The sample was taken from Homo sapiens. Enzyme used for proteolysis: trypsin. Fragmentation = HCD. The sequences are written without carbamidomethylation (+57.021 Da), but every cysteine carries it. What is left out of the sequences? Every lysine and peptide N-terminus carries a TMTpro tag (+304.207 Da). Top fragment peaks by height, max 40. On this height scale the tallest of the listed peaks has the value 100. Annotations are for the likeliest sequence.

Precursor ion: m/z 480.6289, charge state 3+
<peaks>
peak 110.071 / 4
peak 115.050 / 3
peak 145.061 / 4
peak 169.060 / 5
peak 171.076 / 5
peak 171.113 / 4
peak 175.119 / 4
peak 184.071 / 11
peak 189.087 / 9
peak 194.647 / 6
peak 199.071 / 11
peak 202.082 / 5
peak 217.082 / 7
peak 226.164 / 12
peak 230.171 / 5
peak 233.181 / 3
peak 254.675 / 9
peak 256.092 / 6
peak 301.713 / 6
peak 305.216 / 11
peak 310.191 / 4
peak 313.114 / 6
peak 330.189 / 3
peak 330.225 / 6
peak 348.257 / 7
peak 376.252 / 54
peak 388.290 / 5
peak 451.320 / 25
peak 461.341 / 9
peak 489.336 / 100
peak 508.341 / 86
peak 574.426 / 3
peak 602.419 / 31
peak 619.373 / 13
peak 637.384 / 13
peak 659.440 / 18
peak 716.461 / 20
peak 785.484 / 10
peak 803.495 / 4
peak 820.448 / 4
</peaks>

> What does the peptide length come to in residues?
9 residues.

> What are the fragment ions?
115.050 is GG internal, 145.061 is GS internal, 171.113 is LG internal, 184.071 is GGS-H2O internal, 189.087 is SE-CO internal, 199.071 is SE-H2O internal, 202.082 is GGS internal, 217.082 is SE internal, 226.164 is y(1)²⁺, 254.675 is y(2)²⁺, 305.216 is intact tag, 310.191 is y(3)-H2O²⁺, 348.257 is a(1), 376.252 is b(1), 451.320 is y(1), 461.341 is a(2), 489.336 is b(2), 508.341 is y(2), 574.426 is a(3), 602.419 is b(3), 619.373 is y(3)-H2O, 637.384 is y(3), 659.440 is b(4), 716.461 is b(5), 785.484 is b(6)-H2O, 803.495 is b(6), 820.448 is y(6)-H2O

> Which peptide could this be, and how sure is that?
AILGGSEGK (confidence 0.99)

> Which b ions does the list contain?
b1, b2, b3, b4, b5 and b6.

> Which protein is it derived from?
Stalled ribosome sensor GCN1 (GCN1, Q92616), residues 344 to 352.

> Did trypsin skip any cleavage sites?
Zero missed sites.